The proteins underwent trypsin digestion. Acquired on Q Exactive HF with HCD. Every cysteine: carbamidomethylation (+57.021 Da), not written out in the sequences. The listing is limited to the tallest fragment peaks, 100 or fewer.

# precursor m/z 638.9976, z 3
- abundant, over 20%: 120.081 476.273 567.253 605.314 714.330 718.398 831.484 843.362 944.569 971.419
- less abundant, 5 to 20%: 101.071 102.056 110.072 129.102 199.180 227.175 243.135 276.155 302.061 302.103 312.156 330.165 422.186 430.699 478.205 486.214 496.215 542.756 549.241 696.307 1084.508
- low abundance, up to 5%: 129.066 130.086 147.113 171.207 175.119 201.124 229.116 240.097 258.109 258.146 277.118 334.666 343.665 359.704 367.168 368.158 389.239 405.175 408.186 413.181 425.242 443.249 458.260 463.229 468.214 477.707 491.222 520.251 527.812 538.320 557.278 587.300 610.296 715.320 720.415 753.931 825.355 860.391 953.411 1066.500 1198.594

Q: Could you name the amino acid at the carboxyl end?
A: K (lysine).

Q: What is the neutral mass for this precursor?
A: 1913.971 Da, from (m/z − 1.00728) × 3.

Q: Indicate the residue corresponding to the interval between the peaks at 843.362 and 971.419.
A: Observed difference: 128.057. Matching residue: glutamine (Q). Residue mass: 128.059.

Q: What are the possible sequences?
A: ETHQAFEQLLIESLEK (confidence 99%)

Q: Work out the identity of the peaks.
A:
y6	718.40
y7	831.48
y5	605.31
b8	971.42
imm F	120.08
y4	476.27
b5	567.25
b7	843.36
y8	944.57
internal-LL-CO	199.18
b5-H2O	549.24
b8++	486.21
b9	1084.51
imm H	110.07
y2	276.16
a1	102.06
internal-IE	243.14
b6-H2O	696.31
y1-H2O	129.10
b7++	422.19
internal-IES	330.17
b9++	542.76
internal-LL	227.18
b4-H2O	478.21
b4	496.22
internal-IES-H2O	312.16
imm Q	101.07
y2-H2O	258.15
y1	147.11
b7-H2O++	413.18
internal-SL	201.12
b8-H2O	953.41
internal-FE	277.12
b7-H2O	825.36
b3	368.16
y9-H2O++	527.81
y3	389.24
internal-LIES	443.25
b4-NH3++	240.10
internal-FEQ	405.18
internal-EQ	258.11
y6++	359.70
y5-H2O	587.30
b9-H2O	1066.50
y4-H2O	458.26
y1-NH3	130.09

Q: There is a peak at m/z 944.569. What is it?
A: Assignment for m/z 944.569: y8, i.e. the last 8 residues (LLIESLEK), charge 1+.

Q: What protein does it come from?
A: Potassium transporter 7 (POT7, Q9FY75), residues 685 to 700; number of other genes with the same peptide: 3.

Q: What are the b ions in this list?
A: b3, b4, b5, b7, b8 and b9.